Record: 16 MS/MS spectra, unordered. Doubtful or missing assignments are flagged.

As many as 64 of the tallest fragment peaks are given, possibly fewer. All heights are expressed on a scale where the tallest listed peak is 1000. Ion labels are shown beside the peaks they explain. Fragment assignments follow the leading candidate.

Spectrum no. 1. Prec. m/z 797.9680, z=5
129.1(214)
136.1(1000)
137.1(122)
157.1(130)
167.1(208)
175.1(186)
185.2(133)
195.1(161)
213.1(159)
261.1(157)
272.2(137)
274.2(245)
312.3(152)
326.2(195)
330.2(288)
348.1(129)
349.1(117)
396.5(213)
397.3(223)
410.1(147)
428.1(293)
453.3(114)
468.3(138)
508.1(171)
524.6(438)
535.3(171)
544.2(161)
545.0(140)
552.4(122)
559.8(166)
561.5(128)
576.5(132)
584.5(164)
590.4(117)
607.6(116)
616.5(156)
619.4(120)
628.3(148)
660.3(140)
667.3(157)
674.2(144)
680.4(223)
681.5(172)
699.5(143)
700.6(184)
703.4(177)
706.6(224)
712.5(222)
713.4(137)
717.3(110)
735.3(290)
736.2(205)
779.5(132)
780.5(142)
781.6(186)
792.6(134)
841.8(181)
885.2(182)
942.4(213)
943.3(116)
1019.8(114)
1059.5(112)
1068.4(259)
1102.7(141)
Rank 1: no reliable match

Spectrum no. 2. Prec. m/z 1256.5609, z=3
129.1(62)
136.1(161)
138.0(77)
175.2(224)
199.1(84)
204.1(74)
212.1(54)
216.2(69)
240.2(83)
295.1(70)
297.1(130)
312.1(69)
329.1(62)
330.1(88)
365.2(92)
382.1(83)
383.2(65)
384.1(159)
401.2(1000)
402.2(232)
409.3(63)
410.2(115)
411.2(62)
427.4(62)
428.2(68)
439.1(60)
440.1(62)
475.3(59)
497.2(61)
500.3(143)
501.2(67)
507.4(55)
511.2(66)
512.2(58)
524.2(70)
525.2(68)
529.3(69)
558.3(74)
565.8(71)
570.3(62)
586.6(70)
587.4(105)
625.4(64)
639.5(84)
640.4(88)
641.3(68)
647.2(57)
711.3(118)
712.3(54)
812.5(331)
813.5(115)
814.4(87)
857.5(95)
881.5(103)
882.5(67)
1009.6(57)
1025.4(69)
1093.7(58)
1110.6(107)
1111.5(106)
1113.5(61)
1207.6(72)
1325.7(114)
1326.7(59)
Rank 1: no peptide assigned

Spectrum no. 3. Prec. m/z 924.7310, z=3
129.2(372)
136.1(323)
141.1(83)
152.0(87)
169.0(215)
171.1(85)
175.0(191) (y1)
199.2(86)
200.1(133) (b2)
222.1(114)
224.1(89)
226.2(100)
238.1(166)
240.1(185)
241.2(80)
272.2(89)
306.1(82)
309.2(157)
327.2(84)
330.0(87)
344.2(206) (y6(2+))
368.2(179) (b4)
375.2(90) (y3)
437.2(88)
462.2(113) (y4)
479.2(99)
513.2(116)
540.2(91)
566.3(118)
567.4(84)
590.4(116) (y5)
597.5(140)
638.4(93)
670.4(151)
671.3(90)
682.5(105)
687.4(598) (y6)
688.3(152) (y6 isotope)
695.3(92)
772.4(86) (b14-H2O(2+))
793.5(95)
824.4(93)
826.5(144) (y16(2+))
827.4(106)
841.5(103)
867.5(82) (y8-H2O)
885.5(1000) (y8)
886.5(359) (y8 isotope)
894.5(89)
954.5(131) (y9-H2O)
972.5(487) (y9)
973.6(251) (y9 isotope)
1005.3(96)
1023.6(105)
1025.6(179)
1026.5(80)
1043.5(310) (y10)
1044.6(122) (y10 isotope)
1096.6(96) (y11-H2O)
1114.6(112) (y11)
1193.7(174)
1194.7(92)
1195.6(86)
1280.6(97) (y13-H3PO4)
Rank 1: AKPAAQS(ph)EEETATS(ph)PAASPTPQSAER, likely, 70%; AKPAAQS(ph)EEETATSPAAS(ph)PTPQSAER, unlikely, 5%; AKPAAQS(ph)EEETAT(ph)SPAASPTPQSAER, unlikely, 5%; AKPAAQSEEET(ph)ATS(ph)PAASPTPQSAER, unlikely, 5%

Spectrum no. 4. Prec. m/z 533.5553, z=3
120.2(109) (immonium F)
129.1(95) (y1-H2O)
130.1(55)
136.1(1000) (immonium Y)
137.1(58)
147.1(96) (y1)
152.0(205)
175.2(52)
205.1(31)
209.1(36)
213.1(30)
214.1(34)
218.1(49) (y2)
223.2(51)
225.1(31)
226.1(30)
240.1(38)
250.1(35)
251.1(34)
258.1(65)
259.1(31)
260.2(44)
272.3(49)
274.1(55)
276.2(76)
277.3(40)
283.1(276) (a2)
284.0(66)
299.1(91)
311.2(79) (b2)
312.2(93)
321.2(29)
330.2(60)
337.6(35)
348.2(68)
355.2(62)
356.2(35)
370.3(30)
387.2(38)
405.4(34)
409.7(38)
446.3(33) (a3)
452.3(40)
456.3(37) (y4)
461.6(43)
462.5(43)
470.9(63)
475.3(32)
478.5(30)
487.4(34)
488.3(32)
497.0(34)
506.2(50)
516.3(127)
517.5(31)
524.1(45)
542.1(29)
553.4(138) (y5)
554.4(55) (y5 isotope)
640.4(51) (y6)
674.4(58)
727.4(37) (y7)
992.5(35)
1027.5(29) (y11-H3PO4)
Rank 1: FYYSS(ph)GSSSPTHAK, possible, 40%; FYYSSGS(ph)SSPTHAK, unlikely, 25%; FYY(ph)SSGSSSPTHAK, unlikely, 15%; FYYS(ph)SGSSSPTHAK, unlikely, 15%

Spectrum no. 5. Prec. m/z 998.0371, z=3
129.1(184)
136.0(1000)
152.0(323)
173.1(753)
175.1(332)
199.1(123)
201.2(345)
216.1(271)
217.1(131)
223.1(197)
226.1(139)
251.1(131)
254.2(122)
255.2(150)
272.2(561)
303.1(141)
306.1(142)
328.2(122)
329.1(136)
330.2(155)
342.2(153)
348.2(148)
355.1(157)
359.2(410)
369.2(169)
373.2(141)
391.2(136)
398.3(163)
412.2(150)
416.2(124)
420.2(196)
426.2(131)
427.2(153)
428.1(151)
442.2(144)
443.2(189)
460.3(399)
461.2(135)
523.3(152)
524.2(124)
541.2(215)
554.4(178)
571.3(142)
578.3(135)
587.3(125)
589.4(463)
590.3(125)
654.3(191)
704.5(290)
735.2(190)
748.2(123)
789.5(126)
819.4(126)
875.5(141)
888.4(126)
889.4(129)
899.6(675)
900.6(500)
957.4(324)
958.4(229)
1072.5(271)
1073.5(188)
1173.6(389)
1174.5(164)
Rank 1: unidentified

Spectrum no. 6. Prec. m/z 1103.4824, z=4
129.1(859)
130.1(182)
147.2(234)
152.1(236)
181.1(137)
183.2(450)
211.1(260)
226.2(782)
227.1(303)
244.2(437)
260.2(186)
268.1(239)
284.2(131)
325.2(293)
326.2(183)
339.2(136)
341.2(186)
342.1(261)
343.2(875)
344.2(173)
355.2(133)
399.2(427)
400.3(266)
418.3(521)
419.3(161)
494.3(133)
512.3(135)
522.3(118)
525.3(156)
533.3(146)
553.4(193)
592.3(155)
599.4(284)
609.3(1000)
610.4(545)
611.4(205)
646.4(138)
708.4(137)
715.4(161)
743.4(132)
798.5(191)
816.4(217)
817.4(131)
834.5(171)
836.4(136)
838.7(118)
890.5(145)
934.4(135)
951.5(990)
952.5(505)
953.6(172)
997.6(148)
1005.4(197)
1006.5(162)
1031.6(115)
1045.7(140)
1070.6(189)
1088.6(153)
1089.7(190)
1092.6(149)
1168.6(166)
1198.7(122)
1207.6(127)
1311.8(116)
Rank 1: unassigned

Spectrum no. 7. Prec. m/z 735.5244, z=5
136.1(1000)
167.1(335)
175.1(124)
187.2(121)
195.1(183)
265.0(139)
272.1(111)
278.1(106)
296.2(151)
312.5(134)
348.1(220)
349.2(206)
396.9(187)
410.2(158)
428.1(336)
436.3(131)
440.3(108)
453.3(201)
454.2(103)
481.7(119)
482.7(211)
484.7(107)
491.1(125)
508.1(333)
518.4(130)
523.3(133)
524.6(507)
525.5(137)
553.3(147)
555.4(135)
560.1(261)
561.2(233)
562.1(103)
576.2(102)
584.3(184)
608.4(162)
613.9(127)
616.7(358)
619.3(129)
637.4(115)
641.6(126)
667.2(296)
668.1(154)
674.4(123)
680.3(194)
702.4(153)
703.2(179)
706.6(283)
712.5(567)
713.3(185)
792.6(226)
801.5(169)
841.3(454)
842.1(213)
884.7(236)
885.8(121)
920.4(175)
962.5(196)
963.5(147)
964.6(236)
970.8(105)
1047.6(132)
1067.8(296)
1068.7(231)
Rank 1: none found

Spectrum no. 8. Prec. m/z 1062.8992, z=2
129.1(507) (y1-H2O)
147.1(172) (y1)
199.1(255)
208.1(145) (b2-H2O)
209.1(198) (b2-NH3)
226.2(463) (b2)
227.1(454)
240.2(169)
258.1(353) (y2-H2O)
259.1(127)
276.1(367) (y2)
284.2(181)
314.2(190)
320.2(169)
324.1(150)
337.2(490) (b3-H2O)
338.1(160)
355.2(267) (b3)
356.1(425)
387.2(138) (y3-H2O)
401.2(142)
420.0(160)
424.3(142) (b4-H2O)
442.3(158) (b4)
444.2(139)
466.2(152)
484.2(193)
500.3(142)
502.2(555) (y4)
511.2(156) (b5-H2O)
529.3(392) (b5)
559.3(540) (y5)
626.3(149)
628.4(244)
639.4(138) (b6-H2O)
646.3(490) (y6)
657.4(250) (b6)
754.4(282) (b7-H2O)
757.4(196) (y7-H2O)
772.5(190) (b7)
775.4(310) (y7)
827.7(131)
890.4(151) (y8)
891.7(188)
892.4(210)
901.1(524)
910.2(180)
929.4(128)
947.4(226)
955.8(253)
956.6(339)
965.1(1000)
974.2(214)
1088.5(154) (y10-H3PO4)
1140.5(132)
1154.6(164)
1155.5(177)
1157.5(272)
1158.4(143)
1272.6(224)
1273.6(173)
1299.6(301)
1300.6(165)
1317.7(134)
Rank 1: KPESSKDS(ph)S(ph)EDESGPEEK, possible, 40%; KPESS(ph)KDSS(ph)EDESGPEEK, unlikely, 30%; KPESS(ph)KDS(ph)SEDESGPEEK, unlikely, 20%; KPES(ph)SKDSS(ph)EDESGPEEK, unlikely, 5%

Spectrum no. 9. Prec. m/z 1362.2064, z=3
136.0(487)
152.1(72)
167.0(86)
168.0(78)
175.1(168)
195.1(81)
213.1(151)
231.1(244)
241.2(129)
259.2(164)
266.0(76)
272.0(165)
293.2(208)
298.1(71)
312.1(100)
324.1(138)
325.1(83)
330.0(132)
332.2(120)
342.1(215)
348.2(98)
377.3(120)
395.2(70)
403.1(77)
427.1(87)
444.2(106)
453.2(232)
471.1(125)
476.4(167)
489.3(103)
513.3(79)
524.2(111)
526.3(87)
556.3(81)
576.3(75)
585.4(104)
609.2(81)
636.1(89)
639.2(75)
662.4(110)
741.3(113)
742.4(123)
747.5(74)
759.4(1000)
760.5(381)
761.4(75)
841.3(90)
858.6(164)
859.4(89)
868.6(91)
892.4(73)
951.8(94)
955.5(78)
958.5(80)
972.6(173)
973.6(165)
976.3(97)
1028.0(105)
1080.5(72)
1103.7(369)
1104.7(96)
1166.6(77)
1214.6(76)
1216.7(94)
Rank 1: no confident match

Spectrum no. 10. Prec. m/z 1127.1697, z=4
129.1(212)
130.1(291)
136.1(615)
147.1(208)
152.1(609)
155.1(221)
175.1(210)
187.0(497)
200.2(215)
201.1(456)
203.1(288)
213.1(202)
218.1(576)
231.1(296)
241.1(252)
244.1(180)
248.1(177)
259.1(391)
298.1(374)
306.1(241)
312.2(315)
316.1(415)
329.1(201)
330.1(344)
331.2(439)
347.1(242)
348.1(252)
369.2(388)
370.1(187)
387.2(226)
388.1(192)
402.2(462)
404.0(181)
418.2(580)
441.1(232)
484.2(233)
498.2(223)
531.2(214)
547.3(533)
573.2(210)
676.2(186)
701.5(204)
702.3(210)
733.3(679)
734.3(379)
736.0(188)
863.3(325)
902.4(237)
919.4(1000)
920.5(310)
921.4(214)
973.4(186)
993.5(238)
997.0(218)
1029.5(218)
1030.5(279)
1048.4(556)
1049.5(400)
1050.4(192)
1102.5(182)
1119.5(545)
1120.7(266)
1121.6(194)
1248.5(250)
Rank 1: unidentified

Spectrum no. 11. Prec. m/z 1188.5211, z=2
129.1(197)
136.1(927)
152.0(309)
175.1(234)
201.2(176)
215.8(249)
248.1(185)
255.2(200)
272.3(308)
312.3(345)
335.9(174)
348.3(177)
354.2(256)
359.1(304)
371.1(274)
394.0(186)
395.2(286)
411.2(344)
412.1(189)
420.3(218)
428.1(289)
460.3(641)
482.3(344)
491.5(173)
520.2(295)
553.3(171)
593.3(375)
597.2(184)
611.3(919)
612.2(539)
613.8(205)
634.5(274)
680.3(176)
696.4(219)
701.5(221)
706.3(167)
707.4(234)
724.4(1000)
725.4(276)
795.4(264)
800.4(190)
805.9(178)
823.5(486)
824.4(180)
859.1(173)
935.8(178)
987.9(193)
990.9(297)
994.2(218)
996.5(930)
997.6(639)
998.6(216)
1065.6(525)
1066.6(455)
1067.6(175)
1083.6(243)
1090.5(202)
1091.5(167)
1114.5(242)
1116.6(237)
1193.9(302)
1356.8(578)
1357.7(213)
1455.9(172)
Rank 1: unassigned

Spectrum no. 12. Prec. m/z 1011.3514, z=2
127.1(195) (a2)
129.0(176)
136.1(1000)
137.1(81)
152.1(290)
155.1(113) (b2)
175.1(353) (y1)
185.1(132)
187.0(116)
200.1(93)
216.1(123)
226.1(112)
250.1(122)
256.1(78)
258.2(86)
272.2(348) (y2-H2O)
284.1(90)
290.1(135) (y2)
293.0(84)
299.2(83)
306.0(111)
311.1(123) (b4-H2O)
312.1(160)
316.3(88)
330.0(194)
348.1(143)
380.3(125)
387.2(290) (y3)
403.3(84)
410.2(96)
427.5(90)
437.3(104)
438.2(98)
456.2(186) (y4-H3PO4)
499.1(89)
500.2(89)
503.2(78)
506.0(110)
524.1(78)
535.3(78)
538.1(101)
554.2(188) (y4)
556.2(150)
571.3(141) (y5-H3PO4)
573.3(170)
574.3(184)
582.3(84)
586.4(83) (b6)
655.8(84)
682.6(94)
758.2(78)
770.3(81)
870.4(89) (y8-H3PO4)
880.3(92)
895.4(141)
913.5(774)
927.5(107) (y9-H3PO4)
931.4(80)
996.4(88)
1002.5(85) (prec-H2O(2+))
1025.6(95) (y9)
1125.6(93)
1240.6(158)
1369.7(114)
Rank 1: GPSSQEDES(ph)GGLEDS(ph)PDR, likely, 70%; GPS(ph)SQEDESGGLEDS(ph)PDR, unlikely, 15%; GPSS(ph)QEDESGGLEDS(ph)PDR, unlikely, 10%

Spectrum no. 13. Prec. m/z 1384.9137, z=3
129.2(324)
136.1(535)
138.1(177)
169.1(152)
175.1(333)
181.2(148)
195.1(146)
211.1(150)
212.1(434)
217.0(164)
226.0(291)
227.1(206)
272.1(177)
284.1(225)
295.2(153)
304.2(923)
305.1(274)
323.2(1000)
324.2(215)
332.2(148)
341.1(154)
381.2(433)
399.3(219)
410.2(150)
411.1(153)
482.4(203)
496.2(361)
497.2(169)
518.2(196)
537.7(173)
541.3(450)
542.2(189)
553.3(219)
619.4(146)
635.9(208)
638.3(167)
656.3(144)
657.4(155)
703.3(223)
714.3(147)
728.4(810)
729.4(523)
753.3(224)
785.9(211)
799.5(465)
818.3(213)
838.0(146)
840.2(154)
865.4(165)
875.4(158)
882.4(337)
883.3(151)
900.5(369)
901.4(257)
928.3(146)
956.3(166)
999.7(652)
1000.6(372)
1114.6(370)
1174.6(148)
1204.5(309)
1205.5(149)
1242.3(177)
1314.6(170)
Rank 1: unknown

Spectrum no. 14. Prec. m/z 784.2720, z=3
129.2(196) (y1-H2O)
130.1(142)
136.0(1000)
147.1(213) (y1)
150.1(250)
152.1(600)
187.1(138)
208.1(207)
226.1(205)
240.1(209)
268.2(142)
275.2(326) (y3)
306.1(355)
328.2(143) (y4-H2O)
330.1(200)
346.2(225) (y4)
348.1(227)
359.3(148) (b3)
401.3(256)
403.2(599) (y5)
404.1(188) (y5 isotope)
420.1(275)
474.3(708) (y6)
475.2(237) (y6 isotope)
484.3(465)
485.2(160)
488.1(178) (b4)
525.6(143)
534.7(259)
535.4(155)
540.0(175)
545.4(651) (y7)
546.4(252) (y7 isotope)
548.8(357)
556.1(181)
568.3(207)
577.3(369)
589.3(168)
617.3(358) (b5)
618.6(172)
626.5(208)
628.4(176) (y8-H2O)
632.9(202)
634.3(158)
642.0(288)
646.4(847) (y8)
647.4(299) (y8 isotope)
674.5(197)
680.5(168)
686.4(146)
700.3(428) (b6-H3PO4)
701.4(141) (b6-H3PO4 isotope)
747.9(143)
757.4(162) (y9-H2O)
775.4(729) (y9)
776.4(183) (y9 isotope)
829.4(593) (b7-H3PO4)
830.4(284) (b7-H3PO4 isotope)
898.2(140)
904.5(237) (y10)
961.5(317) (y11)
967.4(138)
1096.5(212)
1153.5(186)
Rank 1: SDREET(ph)ES(ph)S(ph)EGEETAAGAGAK, probable, 95%

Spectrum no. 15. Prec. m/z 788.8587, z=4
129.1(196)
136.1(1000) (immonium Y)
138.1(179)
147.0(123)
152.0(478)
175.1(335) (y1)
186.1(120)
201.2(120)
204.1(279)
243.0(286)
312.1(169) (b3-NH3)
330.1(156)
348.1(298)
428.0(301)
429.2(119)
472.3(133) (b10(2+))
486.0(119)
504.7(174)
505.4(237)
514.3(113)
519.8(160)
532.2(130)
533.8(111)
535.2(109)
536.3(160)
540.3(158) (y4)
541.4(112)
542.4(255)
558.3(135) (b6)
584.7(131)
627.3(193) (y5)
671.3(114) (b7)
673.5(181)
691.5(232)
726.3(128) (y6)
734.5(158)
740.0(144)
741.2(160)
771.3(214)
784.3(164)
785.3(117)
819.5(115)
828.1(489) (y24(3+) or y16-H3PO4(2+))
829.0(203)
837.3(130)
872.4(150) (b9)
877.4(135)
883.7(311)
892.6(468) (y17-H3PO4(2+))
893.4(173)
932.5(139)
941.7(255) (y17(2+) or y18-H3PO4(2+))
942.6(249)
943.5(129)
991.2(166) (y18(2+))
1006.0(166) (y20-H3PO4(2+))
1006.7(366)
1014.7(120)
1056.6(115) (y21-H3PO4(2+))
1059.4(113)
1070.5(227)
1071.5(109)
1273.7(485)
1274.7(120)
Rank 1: KAEGATLSNATGAVESTSQAGDRGS(ph)VSSYDR, likely, 65%; KAEGATLSNATGAVESTS(ph)QAGDRGSVSSYDR, unlikely, 15%; KAEGATLSNATGAVEST(ph)SQAGDRGSVSSYDR, unlikely, 10%; another sequence or form, unlikely, 10%

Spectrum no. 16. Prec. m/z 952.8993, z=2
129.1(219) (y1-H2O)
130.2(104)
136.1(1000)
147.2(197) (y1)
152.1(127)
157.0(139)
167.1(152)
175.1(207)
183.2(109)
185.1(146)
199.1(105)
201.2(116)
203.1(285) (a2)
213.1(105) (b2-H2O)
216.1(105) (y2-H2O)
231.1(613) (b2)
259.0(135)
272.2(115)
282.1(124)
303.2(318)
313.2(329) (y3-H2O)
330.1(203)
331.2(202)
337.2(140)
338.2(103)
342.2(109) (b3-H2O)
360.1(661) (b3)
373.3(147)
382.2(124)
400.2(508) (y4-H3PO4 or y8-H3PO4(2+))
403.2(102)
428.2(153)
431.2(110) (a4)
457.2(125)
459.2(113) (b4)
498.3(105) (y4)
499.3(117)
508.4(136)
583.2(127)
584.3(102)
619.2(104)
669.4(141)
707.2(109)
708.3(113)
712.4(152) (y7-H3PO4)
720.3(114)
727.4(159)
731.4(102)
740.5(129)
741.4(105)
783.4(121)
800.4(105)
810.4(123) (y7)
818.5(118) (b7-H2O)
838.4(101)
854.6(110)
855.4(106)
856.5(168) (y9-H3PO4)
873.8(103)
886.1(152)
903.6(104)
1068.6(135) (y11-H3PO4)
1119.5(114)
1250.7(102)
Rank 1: TEEVLS(ph)PDGSPSKS(ph)PSK, probable, 95%

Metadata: Sample from Mus musculus. Instrument of acquisition: Orbitrap Fusion Lumos. Fragment m/z values are accurate only to about 0.5.